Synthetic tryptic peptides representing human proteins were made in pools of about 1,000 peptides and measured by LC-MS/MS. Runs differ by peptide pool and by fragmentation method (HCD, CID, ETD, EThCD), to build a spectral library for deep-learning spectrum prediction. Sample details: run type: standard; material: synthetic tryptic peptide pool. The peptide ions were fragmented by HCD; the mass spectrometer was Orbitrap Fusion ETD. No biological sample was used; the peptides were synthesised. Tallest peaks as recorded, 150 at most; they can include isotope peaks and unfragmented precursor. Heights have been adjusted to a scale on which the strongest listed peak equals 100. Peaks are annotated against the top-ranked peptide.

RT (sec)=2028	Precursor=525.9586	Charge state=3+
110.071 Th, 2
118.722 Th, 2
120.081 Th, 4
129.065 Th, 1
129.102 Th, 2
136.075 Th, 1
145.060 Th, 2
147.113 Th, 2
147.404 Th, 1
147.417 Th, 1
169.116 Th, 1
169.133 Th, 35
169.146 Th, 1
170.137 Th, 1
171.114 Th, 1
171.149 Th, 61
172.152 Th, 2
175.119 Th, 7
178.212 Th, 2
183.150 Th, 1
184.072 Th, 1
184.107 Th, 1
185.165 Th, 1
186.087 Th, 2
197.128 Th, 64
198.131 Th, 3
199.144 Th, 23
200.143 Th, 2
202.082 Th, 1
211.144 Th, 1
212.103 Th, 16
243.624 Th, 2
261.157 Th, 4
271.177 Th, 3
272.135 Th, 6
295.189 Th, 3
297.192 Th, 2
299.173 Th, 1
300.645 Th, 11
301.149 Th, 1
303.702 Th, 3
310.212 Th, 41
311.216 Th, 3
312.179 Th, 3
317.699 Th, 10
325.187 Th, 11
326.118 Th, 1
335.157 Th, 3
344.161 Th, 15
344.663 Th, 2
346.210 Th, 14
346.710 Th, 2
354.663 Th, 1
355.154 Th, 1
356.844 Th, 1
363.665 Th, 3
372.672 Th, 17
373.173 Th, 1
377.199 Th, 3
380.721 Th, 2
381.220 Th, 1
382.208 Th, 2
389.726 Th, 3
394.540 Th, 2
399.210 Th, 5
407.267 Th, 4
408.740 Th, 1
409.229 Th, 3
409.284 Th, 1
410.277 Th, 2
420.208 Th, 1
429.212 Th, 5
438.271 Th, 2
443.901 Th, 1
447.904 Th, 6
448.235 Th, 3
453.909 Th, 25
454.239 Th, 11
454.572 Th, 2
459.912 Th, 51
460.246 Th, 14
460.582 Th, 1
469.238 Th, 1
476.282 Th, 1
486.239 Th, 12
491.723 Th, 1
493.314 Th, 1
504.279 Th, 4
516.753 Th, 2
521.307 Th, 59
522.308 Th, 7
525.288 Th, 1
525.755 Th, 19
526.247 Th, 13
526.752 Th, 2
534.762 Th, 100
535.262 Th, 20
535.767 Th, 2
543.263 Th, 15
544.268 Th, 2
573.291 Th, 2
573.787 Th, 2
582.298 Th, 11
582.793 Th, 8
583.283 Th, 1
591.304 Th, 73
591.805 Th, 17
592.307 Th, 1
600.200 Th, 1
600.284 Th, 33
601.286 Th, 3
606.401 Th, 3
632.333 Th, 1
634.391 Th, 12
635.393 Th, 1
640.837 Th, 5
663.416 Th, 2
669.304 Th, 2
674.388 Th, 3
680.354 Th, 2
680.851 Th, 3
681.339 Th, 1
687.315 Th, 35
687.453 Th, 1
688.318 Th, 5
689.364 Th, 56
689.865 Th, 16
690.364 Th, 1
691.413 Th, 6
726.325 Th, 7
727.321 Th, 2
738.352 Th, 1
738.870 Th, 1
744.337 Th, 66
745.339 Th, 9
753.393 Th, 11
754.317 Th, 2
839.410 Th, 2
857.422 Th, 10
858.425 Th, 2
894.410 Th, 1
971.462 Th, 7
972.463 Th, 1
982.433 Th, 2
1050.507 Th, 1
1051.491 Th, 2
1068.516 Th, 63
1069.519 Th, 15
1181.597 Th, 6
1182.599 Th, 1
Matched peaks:
110.07	immonium H
145.06	internal GS
169.13	internal VP-CO
170.14	internal VP-CO iso1
171.11	internal IG
171.15	a2
172.15	a2 iso1
175.12	y1
183.15	internal LP-CO
184.07	internal GSG-H2O
184.11	internal PN-CO
197.13	internal VP
198.13	internal VP iso1
199.14	b2
202.08	internal GSG
211.14	internal LP
212.10	internal PN
243.62	y4^2+
272.14	y5^2+
300.65	y6^2+
301.15	y6^2+ iso1
310.21	internal PVL
311.22	internal PVL iso1
312.18	y2
325.19	internal LPN
335.16	y7-H2O^2+
344.16	y7^2+
344.66	y7^2+ iso1
363.67	y8-H2O^2+
372.67	y8^2+
373.17	y8^2+ iso1
382.21	internal PNIG
399.21	y3
407.27	internal PVLP
409.28	internal VPVL
420.21	y9-H2O^2+
429.21	y9^2+
438.27	internal LPNI
459.91	y14^3+
460.25	y14^3+ iso1
460.58	y14^3+ iso2
469.24	internal PNIGS
486.24	y4
521.31	internal PVLPN
522.31	internal PVLPN iso1
534.76	y11^2+
535.26	y11^2+ iso1
535.77	y11^2+ iso2
543.26	y5
544.27	y5 iso1
582.30	y12-H2O^2+
582.79	y12-H2O^2+ iso1
591.30	y12^2+
591.81	y12^2+ iso1
592.31	y12^2+ iso2
600.28	y6
601.29	y6 iso1
634.39	internal PVLPNI
635.39	internal PVLPNI iso1
640.84	y13^2+
669.30	y7-H2O
680.35	y14-H2O^2+
680.85	y14-NH3^2+
687.32	y7
688.32	y7 iso1
689.36	y14^2+
689.87	y14^2+ iso1
690.36	y14^2+ iso2
726.33	y8-H2O
727.32	y8-H2O iso1
744.34	y8
745.34	y8 iso1
839.41	y9-H2O
857.42	y9
858.43	y9 iso1
971.46	y10
972.46	y10 iso1
1050.51	y11-H2O
1051.49	y11-NH3
1068.52	y11
1069.52	y11 iso1
1181.60	y12
1182.60	y12 iso1
Best match: VVPVLPNIGSGGSSHR
Estimated confidence: 99%
Molecular formula: C68H114N22O21
Share of listed intensity explained: 84%
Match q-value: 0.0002
Precursor neutral mass: 1574.854 Da